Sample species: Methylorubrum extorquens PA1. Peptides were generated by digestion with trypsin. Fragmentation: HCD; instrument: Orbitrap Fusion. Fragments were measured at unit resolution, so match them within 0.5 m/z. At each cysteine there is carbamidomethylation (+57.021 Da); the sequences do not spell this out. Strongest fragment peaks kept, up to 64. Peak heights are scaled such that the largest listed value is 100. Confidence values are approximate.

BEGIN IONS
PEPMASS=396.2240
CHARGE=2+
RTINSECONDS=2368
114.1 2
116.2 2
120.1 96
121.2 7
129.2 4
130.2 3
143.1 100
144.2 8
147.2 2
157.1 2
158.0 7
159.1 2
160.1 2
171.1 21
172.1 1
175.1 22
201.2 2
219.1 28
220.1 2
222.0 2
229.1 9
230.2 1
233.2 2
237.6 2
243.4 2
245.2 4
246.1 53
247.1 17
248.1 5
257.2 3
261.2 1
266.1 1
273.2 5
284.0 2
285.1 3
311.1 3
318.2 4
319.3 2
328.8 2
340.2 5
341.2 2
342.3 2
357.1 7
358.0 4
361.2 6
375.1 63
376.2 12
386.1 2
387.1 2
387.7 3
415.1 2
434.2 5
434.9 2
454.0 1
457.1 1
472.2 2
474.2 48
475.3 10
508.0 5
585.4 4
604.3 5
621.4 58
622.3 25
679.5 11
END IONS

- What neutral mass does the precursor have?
  From (m/z − 1.00728) × 2 we get 790.433 Da.

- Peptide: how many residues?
  7 residues.

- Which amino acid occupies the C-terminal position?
  Arginine (R).

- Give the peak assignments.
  {"143.1": "a2", "120.1": "imm F", "375.1": "y3", "621.4": "y5", "246.1": "y2", "474.2": "y4", "622.3": "y5 isotope", "175.1": "y1", "171.1": "b2", "376.2": "y3 isotope", "475.3": "y4 isotope", "229.1": "y2-NH3", "158.0": "y1-NH3", "604.3": "y5-NH3", "318.2": "b3", "157.1": "y1-H2O"}

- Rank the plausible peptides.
  1. GLFVEAR, 0.99

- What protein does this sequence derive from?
  Heme biosynthesis protein HemY (KEC54_03980, A0AAX3WJA2), residues 157 to 163; number of other genes with the same peptide: 1.

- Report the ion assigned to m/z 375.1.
  Identity of m/z 375.1: y3 - the last 3 residues (EAR), charge 1+.

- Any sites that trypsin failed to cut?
  Zero missed sites.